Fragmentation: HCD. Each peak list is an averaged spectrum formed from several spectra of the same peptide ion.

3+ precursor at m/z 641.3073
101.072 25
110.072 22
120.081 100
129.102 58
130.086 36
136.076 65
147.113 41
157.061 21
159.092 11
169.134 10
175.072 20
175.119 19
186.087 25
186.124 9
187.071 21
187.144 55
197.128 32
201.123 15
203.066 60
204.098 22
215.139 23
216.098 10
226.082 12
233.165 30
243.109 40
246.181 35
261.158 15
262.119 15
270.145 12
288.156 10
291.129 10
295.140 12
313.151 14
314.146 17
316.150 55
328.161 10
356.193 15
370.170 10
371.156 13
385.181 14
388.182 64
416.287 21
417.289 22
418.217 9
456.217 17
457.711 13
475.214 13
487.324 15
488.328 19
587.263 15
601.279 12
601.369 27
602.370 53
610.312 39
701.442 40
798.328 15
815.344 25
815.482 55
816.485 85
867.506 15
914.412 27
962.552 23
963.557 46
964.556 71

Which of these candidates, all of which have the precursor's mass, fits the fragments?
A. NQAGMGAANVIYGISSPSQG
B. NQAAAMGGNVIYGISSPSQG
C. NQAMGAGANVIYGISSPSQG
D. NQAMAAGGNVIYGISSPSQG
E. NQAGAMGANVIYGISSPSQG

Answer: B, NQAAAMGGNVIYGISSPSQG. How many b and y ions does each candidate match? 9 for A, 11 for B, 8 for C, 9 for D and 9 for E.

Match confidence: 99%
Peaks accounted for:
136.076 imm Y
388.182 y4
243.109 b2
914.412 b10
815.344 b9
101.072 imm Q
186.087 y2-H2O
204.098 y2
187.071 y2-NH3
456.217 b5
314.146 b3
587.263 b6
313.151 internal PSQ
385.181 b4
475.214 y5
371.156 y4-NH3
295.140 internal PSQ-H2O
226.082 b2-NH3
270.145 internal ISS-H2O
288.156 internal ISS
328.161 internal GGNV
370.170 y4-H2O
291.129 y3